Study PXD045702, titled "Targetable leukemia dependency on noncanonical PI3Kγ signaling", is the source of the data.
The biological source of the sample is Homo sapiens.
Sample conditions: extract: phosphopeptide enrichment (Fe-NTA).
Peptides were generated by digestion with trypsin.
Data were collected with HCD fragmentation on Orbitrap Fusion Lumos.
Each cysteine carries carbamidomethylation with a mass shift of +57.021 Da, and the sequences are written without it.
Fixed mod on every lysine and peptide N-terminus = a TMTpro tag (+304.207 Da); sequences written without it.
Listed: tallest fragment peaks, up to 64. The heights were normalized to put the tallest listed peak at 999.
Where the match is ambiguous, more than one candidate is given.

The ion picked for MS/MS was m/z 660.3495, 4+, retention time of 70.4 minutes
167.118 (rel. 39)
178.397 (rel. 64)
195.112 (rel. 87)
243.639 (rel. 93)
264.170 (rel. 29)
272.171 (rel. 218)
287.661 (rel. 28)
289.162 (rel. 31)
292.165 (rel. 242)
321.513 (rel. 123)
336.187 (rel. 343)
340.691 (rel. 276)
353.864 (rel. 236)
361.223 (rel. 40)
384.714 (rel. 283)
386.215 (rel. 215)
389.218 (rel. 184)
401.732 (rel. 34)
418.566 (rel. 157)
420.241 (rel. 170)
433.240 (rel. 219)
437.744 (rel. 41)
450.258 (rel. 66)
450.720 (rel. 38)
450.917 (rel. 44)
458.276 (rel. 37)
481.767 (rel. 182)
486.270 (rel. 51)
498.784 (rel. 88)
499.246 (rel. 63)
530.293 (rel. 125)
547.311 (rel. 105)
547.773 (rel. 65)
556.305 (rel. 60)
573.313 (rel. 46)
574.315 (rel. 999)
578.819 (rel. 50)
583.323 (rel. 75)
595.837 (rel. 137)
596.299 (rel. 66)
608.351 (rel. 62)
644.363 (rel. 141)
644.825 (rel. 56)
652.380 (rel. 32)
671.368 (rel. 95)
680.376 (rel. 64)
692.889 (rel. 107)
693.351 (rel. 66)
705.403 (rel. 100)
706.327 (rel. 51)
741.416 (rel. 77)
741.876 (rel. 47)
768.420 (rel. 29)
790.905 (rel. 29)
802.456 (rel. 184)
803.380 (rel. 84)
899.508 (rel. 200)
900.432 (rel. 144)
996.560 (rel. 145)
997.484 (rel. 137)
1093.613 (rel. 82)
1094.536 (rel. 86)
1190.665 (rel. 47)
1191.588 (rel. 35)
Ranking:
#1 DPGPPPPPPPPPPPPPPPGLS(+79.97)PR (99%)
Modifications: phosphorylation on S21 | Elemental formula: C116[13C]7H186N27[15N]2O33P | Precursor mass error: +0.3 ppm | Matched intensity: 63% | Cleavages seen: 14 of 22 | From protein: Homeobox protein Hox-B4 (HOXB4, P17483) | Protein's organism: Homo sapiens | Measured neutral mass: 2637.369 Da | Order not shown by the fragments: P2-G3, P18-S21, P22-R23
Matched peaks: y2 (272.17); y6 (706.33); y7 (803.38); y8 (900.43); y8^2 (450.72); y9 (997.48); y9^2 (499.25); y10 (1094.54); y10^2 (547.77); y11 (1191.59); y11^2 (596.30); y12^2 (644.83); y13^2 (693.35); y14^2 (741.88); b1 (420.24); b3 (574.32); b4 (671.37); b5 (768.42); y6-H3PO4 (608.35); y7-H3PO4 (705.40); y8-H3PO4 (802.46); y8-H3PO4^2 (401.73); y9-H3PO4 (899.51); y9-H3PO4^2 (450.26); y10-H3PO4 (996.56); y10-H3PO4^2 (498.78); y11-H3PO4 (1093.61); y11-H3PO4^2 (547.31); y12-H3PO4 (1190.67); y12-H3PO4^2 (595.84); y13-H3PO4^2 (644.36); y14-H3PO4^2 (692.89); y15-H3PO4^2 (741.42); b3-H2O (556.31); int PP-CO (167.12); int PP (195.11); int PPP (292.17); int PPPP (389.22); int PPPPP (486.27); int PPPPPP (583.32)